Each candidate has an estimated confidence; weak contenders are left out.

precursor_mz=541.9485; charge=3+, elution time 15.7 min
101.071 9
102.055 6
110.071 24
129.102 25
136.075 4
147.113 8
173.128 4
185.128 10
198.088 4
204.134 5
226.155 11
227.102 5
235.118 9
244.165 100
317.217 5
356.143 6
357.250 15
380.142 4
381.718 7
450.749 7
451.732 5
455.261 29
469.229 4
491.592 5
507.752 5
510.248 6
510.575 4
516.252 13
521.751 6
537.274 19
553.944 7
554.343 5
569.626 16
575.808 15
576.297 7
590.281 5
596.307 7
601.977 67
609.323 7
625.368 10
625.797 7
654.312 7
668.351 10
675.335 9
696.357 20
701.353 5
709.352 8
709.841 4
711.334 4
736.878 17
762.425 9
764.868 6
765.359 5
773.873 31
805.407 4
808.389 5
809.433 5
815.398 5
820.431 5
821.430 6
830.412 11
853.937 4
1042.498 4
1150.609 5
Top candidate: TRKDAENLSYELGK
Est. probability: 90%
Modified residues: none | Molecular formula: C69H114N20O25 | Cleavages seen: 7 of 13 | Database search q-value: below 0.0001 | Observed mass: 1622.824 Da | Residues whose order the peaks leave open: T1-E6, Y10-E11
Assigned peaks: 102.055 [imm. E] | 129.102 [y1-H2O] | 136.075 [imm. Y] | 147.113 [y1] | 204.134 [y2] | 317.217 [y3] | 609.323 [y5] | 654.312 [b11^2+] | 675.335 [y12-NH3^2+] | 696.357 [y6] | 701.353 [b6] | 809.433 [y7] | 815.398 [b7]

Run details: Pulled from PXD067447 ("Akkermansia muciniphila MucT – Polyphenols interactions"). The material is from Akkermansia muciniphila ATCC BAA-835. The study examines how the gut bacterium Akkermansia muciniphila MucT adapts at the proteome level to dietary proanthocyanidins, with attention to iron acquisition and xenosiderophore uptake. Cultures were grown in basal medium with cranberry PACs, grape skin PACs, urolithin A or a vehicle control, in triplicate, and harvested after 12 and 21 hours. Experimental condition: strain: MucT (ATCC BAA-835); material: cells; medium: basal medium; treatment: vehicle control; time: 21 h. The proteins had been digested by trypsin. Instrument: Orbitrap Exploris 480, HCD.